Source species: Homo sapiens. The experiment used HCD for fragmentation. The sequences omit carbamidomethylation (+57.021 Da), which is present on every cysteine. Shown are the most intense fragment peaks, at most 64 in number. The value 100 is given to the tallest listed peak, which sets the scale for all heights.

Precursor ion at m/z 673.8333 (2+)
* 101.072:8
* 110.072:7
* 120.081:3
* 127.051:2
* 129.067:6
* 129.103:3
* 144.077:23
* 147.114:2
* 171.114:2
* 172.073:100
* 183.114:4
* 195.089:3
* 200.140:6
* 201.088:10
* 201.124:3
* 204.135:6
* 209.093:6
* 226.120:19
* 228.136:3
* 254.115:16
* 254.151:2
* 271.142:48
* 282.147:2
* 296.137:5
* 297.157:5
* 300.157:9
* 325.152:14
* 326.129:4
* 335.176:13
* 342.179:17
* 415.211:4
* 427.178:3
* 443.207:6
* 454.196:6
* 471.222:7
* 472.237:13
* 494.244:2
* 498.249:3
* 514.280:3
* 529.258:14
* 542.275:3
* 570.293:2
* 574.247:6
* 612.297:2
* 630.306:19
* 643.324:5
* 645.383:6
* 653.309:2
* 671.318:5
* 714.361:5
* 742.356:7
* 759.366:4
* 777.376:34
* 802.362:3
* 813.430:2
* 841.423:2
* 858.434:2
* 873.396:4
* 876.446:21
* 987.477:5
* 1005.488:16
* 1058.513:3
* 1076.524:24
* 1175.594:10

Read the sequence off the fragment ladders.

For the precursor at m/z 673.8333 in charge state 2+, the neutral mass is 1345.652 Da.

The y-ion series, read from the C-terminus, with a start of 19.018 (water plus a proton):
y1 147.114: +128.096 = K
y2 204.135: +57.021 = G
y3 335.176: +131.041 = M
y4 472.237: +137.061 = H
y5 529.258: +57.021 = G
y6 630.306: +101.048 = T
y7 777.376: +147.070 = F
y8 876.446: +99.070 = V
y9 1005.488: +129.042 = E
y10 1076.524: +71.036 = A
y11 1175.594: +99.070 = V
End of the y ladder to MH+: 171.07 = a gap that could be G + N

From a start of one proton (1.007), the b ions read from the N-terminal end:
b ion 172.073: +171.066 = a gap that could be G + N
b ion 271.142: +99.069 = V
b ion 342.179: +71.037 = A
b ion 471.222: +129.043 = E
b ion 570.293: +99.071 = V

Result: [171.066 Da]VAEVFTGHMGK, incomplete where a mass is shown.

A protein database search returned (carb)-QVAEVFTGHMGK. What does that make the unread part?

Gap 171.066 -> (carb)-Q (171.064)
Its calculated mass is 1345.645 Da, and the precursor gives 1345.652.

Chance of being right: 0.99
Assigned peaks:
b(1): 172.073
b(2): 271.142
y(7): 777.376
y(10): 1076.524
a(1): 144.077
y(8): 876.446
y(6): 630.306
b(3): 342.179
y(9): 1005.488
b(2)-NH3: 254.115
y(5): 529.258
b(3)-NH3: 325.152
y(4): 472.237
y(3): 335.176
y(11): 1175.594
internal AE: 201.088
internal VAE: 300.157
Imm-Q: 101.072
b(4): 471.222
Imm-H: 110.072
y(2): 204.135
internal FTGH: 443.207
b(4)-NH3: 454.196
y(9)-H2O: 987.477
internal TGH: 296.137
internal GHM: 326.129
y(7)-H2O: 759.366
internal GH: 195.089
internal TGHM: 427.178
y(10)-H2O: 1058.513
Imm-F: 120.081
y(1)-H2O: 129.103
y(1): 147.114
internal VA: 171.114
y(6)-H2O: 612.297
y(8)-H2O: 858.434
internal VAE-H2O: 282.147
b(5): 570.293
y(9)-H2O²⁺: 494.244